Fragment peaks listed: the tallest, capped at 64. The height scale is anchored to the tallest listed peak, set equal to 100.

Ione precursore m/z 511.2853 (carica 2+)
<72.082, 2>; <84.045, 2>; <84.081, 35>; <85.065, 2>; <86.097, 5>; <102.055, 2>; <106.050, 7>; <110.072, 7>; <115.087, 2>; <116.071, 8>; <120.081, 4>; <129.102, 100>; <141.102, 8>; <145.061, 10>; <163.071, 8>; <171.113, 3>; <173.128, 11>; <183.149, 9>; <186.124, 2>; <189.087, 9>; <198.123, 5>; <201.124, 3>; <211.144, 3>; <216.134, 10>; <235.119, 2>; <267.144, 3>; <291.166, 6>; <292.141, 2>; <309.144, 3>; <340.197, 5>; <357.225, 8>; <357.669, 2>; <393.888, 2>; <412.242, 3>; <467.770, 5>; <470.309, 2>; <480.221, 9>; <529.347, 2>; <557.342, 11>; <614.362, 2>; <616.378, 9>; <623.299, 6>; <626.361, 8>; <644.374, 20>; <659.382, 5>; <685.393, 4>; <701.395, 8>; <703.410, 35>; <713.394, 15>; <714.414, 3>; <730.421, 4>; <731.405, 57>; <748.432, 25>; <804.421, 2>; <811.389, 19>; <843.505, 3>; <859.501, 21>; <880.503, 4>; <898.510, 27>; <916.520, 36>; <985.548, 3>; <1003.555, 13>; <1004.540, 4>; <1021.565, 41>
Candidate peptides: {"SLRISSSKGS": "99%"}
Molecular formula: C41H76N14O16
Theoretical neutral mass: 1020.5564 Da
Matched intensity: 56%
Backbone bonds with an ion: 9 of 9
Source protein: Keratin, type I cytoskeletal 10 (KRT10, P13645)
Observed mass: 1020.556 Da
Annotation:
b7: 731.405
prec: 1021.565
b9: 916.520
a7: 703.410
Imm-K-NH3: 84.081
b9-H2O: 898.510
b8: 859.501
b6: 644.374
b7-H2O: 713.394
a2: 173.128
b5: 557.342
y2-H2O: 145.061
a6: 616.378
y2: 163.071
b6-H2O: 626.361
b3: 357.225
y1: 106.050
y3: 291.166
Imm-L/I: 86.097
b3-NH3: 340.197
y9++: 467.770
b2: 201.124
b4: 470.309
a5: 529.347
y8-NH3: 804.421

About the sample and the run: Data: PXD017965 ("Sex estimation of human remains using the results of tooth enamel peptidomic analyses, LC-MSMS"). The analysed material came from Homo sapiens. Sample conditions: material: tooth enamel (archaeological remains). These are peptides measured without any protease digest. The measurements were made on Q Exactive.